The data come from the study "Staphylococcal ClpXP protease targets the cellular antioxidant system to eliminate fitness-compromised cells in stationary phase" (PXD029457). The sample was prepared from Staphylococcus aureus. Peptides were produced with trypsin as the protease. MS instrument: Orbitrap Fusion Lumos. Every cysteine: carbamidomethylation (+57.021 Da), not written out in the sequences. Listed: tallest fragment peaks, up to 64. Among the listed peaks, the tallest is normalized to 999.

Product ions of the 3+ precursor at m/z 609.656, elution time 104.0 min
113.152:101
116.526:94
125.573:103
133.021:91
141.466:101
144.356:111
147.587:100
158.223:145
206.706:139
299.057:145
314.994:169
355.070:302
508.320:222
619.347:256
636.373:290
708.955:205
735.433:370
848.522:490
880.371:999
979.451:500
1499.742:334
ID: DKVDYGSDVLVQTFLK
Match probability: 0.90
Other contenders: n/a
Modifications: none
Elemental formula: C83H131N19O27
Intensity explained: 59%
Backbone bonds with an ion: 5 of 15
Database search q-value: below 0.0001
Neutral mass: 1825.946 Da
Residues whose order the peaks leave open: D1-D8, T13-K16
Fragment assignments: 508.32 -> y4, 619.35 -> y5-NH3, 636.37 -> y5, 735.43 -> y6, 848.52 -> y7, 880.37 -> b8, 979.45 -> b9